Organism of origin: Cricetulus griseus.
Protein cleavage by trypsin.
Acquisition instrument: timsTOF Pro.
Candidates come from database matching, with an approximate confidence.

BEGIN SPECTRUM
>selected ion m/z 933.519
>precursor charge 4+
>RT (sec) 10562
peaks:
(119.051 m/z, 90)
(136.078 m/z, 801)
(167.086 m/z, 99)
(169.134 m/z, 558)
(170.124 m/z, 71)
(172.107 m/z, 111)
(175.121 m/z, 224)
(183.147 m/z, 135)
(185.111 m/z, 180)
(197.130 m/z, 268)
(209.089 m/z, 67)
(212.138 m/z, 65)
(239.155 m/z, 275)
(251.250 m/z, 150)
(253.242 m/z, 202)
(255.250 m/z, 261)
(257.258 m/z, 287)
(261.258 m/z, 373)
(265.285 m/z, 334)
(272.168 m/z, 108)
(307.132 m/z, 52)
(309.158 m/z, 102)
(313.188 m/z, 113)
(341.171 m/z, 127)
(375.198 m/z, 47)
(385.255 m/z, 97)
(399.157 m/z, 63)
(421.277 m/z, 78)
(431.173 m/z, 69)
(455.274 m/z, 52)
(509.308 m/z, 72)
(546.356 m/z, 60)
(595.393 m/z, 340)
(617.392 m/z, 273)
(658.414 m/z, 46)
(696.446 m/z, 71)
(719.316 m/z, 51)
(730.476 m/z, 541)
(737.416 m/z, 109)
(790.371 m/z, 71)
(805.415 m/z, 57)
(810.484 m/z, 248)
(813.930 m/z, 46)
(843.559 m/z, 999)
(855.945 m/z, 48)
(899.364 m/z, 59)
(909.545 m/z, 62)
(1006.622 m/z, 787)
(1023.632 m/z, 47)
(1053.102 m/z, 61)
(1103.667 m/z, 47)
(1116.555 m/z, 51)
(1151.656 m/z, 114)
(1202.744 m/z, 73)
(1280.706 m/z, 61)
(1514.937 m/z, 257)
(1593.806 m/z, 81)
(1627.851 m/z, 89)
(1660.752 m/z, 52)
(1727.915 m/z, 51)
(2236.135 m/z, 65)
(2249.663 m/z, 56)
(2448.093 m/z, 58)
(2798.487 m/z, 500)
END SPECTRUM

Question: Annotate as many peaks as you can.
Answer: 175.121: y1 +R, 272.168: y2 +P, 385.255: y3 +L, 595.393: y5 +PI, 696.446: y6 +T, 810.484: y7 +N, 909.545: y8 +V, 455.274: y8^2, 1151.656: y10 +QN, 813.930: y14^2, 1727.915: y15 +T, 546.356: b2 +[TMTpro]-LQ, 617.392: b3 +A, 730.476: b4 +L, 843.559: b5 +I, 1006.622: b6 +Y, 1103.667: b7 +P, 1202.744: b8 +V, 1514.937: b11 +LQA, 805.415: y14-NH3^2, 855.945: y15-NH3^2, 169.134: int(PV-CO), 197.130: int(PV), 313.188: int(QAL), 421.277: int(PILP), 509.308: int(PVLQA), 136.078: imm. Y

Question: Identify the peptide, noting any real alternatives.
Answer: [TMTpro]-LQALIYPVLQALDFNTPSYQQNVNTPILPR (confidence 99%)

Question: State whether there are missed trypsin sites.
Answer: Count: 0.